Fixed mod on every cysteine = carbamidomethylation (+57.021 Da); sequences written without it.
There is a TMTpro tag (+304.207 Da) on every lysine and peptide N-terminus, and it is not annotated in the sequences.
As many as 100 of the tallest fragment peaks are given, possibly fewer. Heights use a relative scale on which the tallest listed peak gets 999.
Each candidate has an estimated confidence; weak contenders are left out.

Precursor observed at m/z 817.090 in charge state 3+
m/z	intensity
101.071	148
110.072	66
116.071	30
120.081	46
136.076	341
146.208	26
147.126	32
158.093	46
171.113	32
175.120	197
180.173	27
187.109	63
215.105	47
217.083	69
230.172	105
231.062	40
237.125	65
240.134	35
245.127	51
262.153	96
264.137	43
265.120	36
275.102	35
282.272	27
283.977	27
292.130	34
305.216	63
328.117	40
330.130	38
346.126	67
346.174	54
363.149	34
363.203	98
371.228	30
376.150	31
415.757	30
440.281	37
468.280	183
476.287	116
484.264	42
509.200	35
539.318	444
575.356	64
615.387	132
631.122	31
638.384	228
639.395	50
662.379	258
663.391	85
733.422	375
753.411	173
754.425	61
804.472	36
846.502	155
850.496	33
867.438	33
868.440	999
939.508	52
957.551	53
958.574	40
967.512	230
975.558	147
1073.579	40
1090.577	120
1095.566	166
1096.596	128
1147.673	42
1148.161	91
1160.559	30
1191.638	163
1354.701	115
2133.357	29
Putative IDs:
- YAVDDVQYTDEIASVLTSR [very strong]
PTMs: only the fixed ones; Molecular formula: C101[13C]7H170N24[15N]2O38; Monoisotopic mass: 2448.2345 Da; Matched intensity: 79%; Bond coverage: 18 of 18; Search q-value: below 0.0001; Protein match: Xaa-Pro dipeptidase (Pepd, Q11136); Protein positions: 121-139
Fragment annotation: imm(Q) = 101.071, imm(Y) = 136.076, y1-NH3 = 158.093, internal AV = 171.113, y1 = 175.120, internal SV = 187.109, internal VD = 215.105, internal TD = 217.083, internal DD = 231.062, internal YT-CO = 237.125, y2-NH3 = 245.127, y2 = 262.153, internal QY-CO = 264.137, internal YT = 265.120, internal QY = 292.130, intact tag = 305.216, internal TDE-H2O = 328.117, internal VDD = 330.130, internal TDE = 346.126, y3-NH3 = 346.174, y3 = 363.203, internal IASV = 371.228, a1 = 440.281, b1 = 468.280, y4 = 476.287, b2 = 539.318, y5 = 575.356, b3 = 638.384, y6 = 662.379, y7 = 733.422, b4 = 753.411, y8 = 846.502, b5 = 868.440, y9-H2O = 957.551, b6 = 967.512, y9 = 975.558, y10 = 1090.577, b7 = 1095.566, y11 = 1191.638, y12 = 1354.701

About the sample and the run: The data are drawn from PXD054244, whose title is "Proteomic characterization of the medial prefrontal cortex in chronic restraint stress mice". Origin (species): Mus musculus. Recorded for this sample: material: medial prefrontal cortex. The proteins underwent trypsin digestion. MS/MS acquired on Orbitrap Fusion Lumos.